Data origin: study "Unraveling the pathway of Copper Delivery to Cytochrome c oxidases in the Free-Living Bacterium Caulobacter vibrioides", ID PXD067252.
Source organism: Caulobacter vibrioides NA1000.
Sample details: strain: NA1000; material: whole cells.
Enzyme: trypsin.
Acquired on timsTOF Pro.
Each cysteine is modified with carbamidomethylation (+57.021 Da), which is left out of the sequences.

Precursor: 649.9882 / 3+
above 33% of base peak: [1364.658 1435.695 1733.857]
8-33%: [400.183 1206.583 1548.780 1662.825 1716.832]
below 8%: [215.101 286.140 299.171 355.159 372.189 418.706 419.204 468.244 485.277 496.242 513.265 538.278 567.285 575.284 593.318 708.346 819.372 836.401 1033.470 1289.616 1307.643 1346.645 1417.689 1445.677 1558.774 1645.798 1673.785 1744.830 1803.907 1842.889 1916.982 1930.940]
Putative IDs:
1. DVANIAGTGVVDQDFRDR (99%)
Elemental formula: C81H130N26O30; Monoisotopic mass: 1946.9446 Da; Precursor mass error: -0.9 ppm; Explained intensity: 88%; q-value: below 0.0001; Protein match: Beta-barrel porin type 2 (CCNA_00162, A0A0H3C3X1); Species: Caulobacter vibrioides
Annotation:
b2	215.101
b3	286.140
internal-ANI	299.171
a4	372.189
b4	400.183
y6(2+)	418.706
internal-DFR	419.204
b5-NH3	496.242
b5	513.265
b6-NH3	567.285
y9(2+)	575.284
y4	593.318
y5	708.346
y6-NH3	819.372
y6	836.401
y8-NH3	1033.470
y10	1206.583
y11-H2O	1289.616
y11	1307.643
y12-H2O	1346.645
y12	1364.658
y13-H2O	1417.689
y13	1435.695
y14	1548.780
y15-NH3	1645.798
y15	1662.825
y16-NH3	1716.832
y16	1733.857